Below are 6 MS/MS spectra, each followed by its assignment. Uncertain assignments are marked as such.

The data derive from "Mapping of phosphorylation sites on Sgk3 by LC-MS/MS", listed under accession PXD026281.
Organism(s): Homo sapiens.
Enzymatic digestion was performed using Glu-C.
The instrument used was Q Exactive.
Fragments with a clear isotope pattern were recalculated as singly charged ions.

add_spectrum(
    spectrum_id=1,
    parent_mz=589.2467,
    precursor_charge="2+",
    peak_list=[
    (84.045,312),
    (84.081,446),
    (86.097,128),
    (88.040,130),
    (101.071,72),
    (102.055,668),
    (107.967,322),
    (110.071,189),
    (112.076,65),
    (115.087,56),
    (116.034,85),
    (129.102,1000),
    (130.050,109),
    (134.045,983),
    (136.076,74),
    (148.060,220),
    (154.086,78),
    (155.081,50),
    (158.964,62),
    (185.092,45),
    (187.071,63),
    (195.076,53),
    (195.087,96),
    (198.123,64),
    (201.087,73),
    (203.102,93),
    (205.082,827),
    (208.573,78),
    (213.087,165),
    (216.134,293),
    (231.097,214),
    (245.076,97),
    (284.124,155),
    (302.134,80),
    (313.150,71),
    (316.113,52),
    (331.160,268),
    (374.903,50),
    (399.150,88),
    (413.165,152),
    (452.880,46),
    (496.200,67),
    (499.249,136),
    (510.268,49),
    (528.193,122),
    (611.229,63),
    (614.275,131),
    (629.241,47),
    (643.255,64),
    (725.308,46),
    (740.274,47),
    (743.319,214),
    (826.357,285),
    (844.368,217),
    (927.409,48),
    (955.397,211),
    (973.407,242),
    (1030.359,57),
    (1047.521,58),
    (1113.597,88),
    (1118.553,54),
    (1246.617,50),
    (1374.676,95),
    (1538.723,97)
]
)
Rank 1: SKDPADETEAD
Estimated confidence: high, 99%
Also possible: none found
Matched intensity: 59%
Bonds covered: 8 of 10
Precursor neutral mass: 1176.479 Da
Labelled peaks:
134.045	y1
205.082	y2
102.055	immonium E
84.081	immonium K-17
84.045	immonium E-18
216.134	b2
826.357	b8-18
331.160	b3
973.407	b9
844.368	b8
743.319	b7
955.397	b9-18
284.124	int DPA
413.165	int PADE
499.249	b5
614.275	b6
88.040	immonium D
399.150	int DPAD
116.034	y1-18
302.134	int TEA
313.150	b3-18
643.255	int PADETE
198.123	b2-18
187.071	y2-18
316.113	y3-18
725.308	b7-18

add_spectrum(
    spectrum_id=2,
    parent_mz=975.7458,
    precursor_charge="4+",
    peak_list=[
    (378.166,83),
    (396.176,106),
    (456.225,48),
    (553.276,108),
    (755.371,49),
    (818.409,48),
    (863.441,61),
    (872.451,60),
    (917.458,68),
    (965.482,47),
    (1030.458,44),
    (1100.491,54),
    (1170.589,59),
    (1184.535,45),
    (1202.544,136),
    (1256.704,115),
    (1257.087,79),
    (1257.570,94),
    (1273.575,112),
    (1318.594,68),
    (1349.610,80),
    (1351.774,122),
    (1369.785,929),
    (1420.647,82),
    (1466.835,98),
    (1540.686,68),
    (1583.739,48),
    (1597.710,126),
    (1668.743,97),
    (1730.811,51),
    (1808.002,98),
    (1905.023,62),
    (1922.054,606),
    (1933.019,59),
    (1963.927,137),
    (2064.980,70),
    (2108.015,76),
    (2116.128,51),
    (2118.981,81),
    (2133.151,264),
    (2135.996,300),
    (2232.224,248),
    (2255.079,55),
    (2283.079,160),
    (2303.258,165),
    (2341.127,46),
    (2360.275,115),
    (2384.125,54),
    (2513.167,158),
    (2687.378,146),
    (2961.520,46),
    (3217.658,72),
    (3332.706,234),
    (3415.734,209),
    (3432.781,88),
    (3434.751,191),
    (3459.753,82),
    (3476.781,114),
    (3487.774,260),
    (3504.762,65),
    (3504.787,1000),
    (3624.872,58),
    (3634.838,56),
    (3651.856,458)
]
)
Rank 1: SLSWADLVQKKIPPPFNPNVAGPDDIRNFDTAFTE
Estimated confidence: fairly high, 90%
Also possible: none found
Matched intensity: 72%
Bonds covered: 16 of 34
Precursor neutral mass: 3898.954 Da
Labelled peaks:
3504.787	b32
1369.785	b12
1922.054	b17
3651.856	b33
2133.151	b19
3487.774	b32-17
2232.224	b20
3332.706	b30
3415.734	b31-18
2303.258	b21
2513.167	y23-18
2687.378	b25
1597.710	y14
1351.774	b12-18
1256.704	b11
2360.275	b22
3476.781	a32
553.276	int PPPFN
396.176	y3
1808.002	b16
1466.835	b13
1668.743	y15
1257.570	y23-17^2+
378.166	y3-18
1257.087	y23-18^2+
3217.658	b29
1540.686	y13
1905.023	b17-17
872.451	b8
3634.838	b33-17
1100.491	y9
2116.128	b19-17
755.371	b7-18
456.225	b4-18

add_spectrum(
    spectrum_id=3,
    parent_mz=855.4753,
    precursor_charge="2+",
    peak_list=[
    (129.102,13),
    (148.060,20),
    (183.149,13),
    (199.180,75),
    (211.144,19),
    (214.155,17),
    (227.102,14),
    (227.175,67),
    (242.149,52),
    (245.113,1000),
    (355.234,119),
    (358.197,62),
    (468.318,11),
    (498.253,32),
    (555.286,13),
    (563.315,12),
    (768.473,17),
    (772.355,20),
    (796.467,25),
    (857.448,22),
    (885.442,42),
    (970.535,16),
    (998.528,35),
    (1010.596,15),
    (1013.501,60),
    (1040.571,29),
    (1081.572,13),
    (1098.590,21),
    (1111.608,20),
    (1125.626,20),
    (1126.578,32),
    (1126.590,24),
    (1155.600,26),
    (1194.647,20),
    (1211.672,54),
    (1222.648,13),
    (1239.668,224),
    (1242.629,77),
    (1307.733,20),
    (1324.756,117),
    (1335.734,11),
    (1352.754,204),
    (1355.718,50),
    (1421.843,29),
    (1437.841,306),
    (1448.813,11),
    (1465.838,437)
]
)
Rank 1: ILQLSDALRDNILPE
Estimated confidence: high, 99%
Also possible: none found
Matched intensity: 87%
Bonds covered: 11 of 14
Precursor neutral mass: 1708.936 Da
Labelled peaks:
245.113	y2
1465.838	b13
1437.841	a13
1239.668	b11
1352.754	b12
355.234	b3
1324.756	a12
1242.629	y11
199.180	a2
227.175	b2
358.197	y3
1211.672	a11
242.149	int LQ
1355.718	y12
1040.571	y9
1155.600	y10
148.060	y1
1125.626	b10
211.144	int LP
214.155	int LQ-28
1010.596	b9
227.102	y2-18
1222.648	b11-17
183.149	int LP-28
563.315	b10^2+
1335.734	b12-17
468.318	b4
1448.813	b13-17

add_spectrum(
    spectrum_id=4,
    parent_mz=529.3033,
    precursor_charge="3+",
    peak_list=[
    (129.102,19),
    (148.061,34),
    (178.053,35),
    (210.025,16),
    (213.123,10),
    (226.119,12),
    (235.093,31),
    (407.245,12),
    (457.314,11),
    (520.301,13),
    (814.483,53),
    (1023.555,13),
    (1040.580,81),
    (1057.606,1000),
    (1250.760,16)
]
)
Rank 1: KKLSPPFKPQVTSE
Estimated confidence: fairly high, 90%
Also possible: none found
Matched intensity: 8%
Bonds covered: 5 of 13
Precursor neutral mass: 1584.888 Da
Labelled peaks:
148.061	y1
235.093	y2
129.102	b2^2+
1250.760	b11
457.314	b4

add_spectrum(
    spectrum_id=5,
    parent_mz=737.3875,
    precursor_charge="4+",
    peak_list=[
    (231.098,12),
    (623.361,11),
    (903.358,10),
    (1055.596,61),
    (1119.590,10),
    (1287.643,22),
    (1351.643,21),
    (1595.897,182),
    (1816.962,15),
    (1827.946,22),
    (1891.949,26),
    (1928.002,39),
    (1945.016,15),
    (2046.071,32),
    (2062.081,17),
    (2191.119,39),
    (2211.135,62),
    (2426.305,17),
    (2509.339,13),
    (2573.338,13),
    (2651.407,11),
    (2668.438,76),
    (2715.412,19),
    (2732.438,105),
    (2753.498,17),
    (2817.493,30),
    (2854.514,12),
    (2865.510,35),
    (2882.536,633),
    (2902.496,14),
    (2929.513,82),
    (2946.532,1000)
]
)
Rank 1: VDAAM(+15.99)AARPHSIDGRVVEPKRAVAREE
Estimated confidence: low, 60%
Also possible: none found
Precursor neutral mass: 2945.521 Da
Labelled peaks:
2946.532	prec
1595.897	y14
2732.438	y25
2668.438	y25-64
1055.596	y9
1891.949	b18
1827.946	b18-64
1287.643	b13-64
1351.643	b13
2715.412	y25-17
2573.338	y23-17

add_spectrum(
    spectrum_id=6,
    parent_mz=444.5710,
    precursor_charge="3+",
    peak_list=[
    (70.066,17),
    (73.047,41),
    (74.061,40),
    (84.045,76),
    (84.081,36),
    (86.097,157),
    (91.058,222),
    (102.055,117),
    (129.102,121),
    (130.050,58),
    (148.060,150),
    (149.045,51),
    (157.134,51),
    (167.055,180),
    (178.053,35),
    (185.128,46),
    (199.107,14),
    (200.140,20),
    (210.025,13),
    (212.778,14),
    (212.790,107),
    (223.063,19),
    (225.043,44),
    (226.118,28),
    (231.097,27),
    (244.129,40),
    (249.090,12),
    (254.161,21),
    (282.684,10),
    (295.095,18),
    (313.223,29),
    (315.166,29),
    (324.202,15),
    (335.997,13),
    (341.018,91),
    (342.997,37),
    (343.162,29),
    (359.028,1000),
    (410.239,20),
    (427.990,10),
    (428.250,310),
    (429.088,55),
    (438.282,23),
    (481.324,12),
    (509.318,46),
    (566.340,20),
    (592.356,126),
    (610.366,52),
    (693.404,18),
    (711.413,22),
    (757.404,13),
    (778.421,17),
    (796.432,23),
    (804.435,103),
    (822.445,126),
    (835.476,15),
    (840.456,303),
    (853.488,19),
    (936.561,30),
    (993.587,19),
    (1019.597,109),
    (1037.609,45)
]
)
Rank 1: LAKDPRIAATM(+15.99)E
Estimated confidence: high, 99%
Also possible: none found
Matched intensity: 41%
Bonds covered: 6 of 11
Precursor neutral mass: 1330.691 Da
Labelled peaks:
428.250	b4
840.456	y8-64
86.097	immonium L/I
148.060	y1
102.055	immonium E
1019.597	b10-18
84.045	immonium E-18
130.050	y1-18
610.366	int PRIAAT
157.134	a2
185.128	b2
509.318	int PRIAA
1037.609	b10
244.129	int AAT
74.061	immonium T
84.081	immonium K-17
936.561	b9
315.166	int AKD
313.223	b3
226.118	int AAT-18
231.097	y2-64
438.282	int PRIA
410.239	b4-18
295.095	y2
70.066	immonium P